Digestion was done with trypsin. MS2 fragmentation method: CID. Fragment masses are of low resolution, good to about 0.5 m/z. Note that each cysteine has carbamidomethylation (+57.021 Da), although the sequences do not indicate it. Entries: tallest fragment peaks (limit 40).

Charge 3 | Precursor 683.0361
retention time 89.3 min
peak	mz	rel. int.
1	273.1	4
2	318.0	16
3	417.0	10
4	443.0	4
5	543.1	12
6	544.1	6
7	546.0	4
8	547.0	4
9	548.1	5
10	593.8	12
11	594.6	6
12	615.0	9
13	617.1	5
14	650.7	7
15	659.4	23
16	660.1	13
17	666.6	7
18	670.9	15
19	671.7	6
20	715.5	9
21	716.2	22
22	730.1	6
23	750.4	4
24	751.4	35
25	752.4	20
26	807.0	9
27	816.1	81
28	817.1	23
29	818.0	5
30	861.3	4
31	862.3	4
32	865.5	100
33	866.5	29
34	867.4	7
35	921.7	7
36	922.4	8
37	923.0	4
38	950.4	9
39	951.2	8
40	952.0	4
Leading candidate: FGIVEALMTTVHSITATQK
Conf.: very high
Molecular formula: C91H151N23O28S
Monoisotopic mass: 2046.0820 Da
Order not shown by the fragments: T10-I14, T15-K19
Fragment ions: {"b3": 318.0, "b4": 417.0, "y10 2+": 543.1, "y5": 548.1, "y11 2+": 593.8, "y17 3+": 615.0, "b6": 617.1, "y12 2+": 659.4, "y13 2+": 716.2, "b14 2+": 750.4, "y14 2+": 751.4, "y15-H2O 2+": 807.0, "y15 2+": 816.1, "b8": 861.3, "y16 2+": 865.5, "y18 2+": 950.4}